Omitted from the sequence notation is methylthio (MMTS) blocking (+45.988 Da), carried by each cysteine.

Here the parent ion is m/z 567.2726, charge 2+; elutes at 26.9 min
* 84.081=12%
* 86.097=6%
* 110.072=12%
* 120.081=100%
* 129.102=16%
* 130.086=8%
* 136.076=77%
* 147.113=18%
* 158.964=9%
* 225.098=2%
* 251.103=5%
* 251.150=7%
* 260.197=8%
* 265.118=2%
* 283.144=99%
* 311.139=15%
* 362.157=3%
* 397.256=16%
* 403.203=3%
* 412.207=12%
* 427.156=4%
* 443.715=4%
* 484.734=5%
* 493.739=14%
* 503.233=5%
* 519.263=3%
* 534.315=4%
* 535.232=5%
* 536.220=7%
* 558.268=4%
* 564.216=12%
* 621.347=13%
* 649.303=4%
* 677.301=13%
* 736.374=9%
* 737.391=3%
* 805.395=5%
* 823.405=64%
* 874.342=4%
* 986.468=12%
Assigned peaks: 147.113: y1 +K, 260.197: y2 +L, 397.256: y3 +H, 534.315: y4 +H, 621.347: y5 +S, 736.374: y6 +D, 823.405: y7 +S, 412.207: y7^2+, 986.468: y8 +Y, 493.739: y8^2+, 311.139: b2 +FY, 874.342: b7, 129.102: y1-18, 130.086: y1-17, 805.395: y7-18, 403.203: y7-18^2+, 484.734: y8-18^2+, 283.144: a2, 558.268: precursor-18^2+, 225.098: int(SH), 251.103: int(YS), 251.150: int(HL), 362.157: int(SHH), 427.156: int(SDSH), 84.081: K-17 immonium, 86.097: L/I immonium, 110.072: H immonium, 120.081: F immonium, 136.076: Y immonium
Putative peptide: FYSDSHHLK
Conf.: 99%
Modified residues: none; Formula: C52H72N14O15; Theoretical neutral mass: 1132.5302 Da; Explained intensity: 89%; Protein: PHD finger protein 3 (PHF3, Q92576); Residues: 1923-1931; Organism: Homo sapiens; Neutral mass: 1132.531 Da; Order not shown by the fragments: none

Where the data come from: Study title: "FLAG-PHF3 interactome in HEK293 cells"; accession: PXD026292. This one is from Homo sapiens. Anti-FLAG M2 immunoprecipitation from transfected HEK293T lysates, glycine elution, reduction/alkylation, trypsin digest, C18 StageTip desalting; nanoLC (PepMap C18, 120 min gradient) on Q Exactive, data-dependent top-12 MS/MS. The proteins had been digested by trypsin. The peptide ions were fragmented by HCD; the mass spectrometer was Q Exactive.